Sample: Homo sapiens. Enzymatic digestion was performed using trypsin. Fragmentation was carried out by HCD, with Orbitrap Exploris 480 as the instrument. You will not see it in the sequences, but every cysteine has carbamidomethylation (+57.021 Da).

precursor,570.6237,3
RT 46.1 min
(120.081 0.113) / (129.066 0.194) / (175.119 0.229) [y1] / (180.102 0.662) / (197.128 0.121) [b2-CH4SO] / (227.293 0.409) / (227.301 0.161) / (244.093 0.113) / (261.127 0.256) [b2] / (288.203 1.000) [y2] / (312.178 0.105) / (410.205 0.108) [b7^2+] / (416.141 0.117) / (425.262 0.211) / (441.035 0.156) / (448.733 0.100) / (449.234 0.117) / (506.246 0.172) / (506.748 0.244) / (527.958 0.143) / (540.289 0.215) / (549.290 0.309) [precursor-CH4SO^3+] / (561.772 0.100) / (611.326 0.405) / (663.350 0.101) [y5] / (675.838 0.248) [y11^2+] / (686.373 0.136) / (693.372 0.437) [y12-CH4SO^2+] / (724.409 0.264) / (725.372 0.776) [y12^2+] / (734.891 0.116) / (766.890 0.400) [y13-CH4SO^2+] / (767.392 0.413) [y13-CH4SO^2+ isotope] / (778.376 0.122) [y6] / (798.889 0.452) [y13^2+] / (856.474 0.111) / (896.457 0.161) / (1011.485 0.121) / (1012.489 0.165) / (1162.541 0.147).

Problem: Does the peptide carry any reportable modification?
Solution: Yes. Modification list: oxidation on M2 and oxidation on M10.

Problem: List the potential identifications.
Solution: IM(+15.99)VSRSELDM(+15.99)LDIR
Confidence in the match: high
Alternatives: none

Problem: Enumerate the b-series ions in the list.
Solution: b2 and b7.